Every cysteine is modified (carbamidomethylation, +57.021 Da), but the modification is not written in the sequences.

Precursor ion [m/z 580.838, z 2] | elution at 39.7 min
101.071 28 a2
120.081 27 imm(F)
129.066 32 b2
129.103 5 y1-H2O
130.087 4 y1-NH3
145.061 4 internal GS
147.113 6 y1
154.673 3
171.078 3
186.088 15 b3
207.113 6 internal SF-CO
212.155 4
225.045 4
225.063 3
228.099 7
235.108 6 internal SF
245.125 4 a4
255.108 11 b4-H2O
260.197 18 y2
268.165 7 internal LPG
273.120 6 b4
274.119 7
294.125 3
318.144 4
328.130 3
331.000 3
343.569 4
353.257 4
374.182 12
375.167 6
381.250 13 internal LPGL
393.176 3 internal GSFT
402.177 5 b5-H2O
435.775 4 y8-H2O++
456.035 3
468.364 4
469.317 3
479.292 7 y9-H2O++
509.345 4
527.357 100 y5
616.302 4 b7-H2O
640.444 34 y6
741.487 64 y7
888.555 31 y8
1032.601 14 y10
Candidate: GAGSFTLPGLLK (99%)
PTMs: none
Calculated mass: 1159.6601 Da
Matched intensity: 84%
Precursor neutral mass: 1159.661 Da
Residues the ladder does not order: G1-A2, P8-L10

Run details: Enzymatic digestion was performed using trypsin. MS2 spectra: HCD, acquired on Q Exactive.